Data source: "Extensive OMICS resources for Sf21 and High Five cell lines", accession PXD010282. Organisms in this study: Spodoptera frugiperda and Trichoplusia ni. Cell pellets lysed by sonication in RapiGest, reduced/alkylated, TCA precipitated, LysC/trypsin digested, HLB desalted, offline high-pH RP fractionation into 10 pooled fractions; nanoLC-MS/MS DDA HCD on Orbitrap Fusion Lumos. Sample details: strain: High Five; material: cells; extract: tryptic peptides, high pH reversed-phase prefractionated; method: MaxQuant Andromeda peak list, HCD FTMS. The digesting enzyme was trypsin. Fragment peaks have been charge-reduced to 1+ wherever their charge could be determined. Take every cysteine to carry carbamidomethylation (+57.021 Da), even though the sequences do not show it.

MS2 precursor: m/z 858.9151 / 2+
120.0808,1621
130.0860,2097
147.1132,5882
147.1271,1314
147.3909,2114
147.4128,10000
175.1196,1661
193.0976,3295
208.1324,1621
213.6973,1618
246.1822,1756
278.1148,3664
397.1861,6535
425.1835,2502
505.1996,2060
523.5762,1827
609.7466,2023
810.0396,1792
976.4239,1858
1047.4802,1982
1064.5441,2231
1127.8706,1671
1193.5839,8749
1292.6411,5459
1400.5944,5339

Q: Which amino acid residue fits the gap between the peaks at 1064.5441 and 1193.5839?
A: Observed difference: 129.0398. Matching residue: glutamate (E). Residue mass: 129.0426.

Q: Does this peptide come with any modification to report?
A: None to report.

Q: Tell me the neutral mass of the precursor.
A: Taking the proton mass 1.00728 off the m/z and then multiplying by 2 gives 1715.816 Da.

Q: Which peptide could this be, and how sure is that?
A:
1. GYGFVEYSRPEDAVK [very high]

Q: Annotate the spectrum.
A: 120.0808 is imm F, 130.0860 is y1-NH3, 147.1132 is y1, 193.0976 is a2, 246.1822 is y2, 278.1148 is b3, 397.1861 is a4, 425.1835 is b4, 1064.5441 is y9, 1193.5839 is y10, 1292.6411 is y11

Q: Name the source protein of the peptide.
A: Palmitoyltransferase (SFRICE_005527, A0A2H1V8T3, Spodoptera frugiperda), residues 59 to 73 (not unique: other genes encoding it, 1).

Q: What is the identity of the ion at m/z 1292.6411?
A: m/z 1292.6411 is labelled y11, which refers to the last 11 residues (VEYSRPEDAVK), charge 1+.

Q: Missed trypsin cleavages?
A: Missed cleavages: none.